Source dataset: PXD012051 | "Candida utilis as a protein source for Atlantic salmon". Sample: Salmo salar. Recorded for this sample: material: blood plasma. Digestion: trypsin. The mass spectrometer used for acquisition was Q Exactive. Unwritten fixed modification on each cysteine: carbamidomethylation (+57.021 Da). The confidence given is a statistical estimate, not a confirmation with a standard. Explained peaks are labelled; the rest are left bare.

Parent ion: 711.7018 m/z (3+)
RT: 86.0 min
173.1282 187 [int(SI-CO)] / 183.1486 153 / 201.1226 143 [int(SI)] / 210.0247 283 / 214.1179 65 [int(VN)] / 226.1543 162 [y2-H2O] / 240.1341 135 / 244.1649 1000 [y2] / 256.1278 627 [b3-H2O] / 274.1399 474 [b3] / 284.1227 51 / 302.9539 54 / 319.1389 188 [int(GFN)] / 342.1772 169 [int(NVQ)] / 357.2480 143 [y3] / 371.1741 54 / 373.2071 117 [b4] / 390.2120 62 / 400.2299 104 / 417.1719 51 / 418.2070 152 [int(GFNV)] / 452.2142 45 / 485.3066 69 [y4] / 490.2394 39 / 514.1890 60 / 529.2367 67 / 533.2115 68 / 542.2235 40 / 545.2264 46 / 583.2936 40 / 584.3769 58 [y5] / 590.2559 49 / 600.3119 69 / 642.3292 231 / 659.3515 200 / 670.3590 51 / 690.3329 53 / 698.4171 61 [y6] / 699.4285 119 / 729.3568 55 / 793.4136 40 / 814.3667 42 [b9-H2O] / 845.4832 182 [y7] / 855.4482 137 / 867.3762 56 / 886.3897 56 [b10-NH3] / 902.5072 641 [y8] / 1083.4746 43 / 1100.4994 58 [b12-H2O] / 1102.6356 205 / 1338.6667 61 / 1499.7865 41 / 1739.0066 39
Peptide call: SSVVNSGSNAQSIGFNVQIPK - high, 99%
Formula: C91H149N27O32; Intensity explained: 62%; Bond coverage: 9 of 20; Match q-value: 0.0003; Protein: Inter-alpha-trypsin inhibitor heavy chain H2 (LOC106609267, A0A1S3SG78); Protein positions: 83-103; Neutral mass: 2132.084 Da; Order taken from the database: S1-V3, N5-I13, P20-K21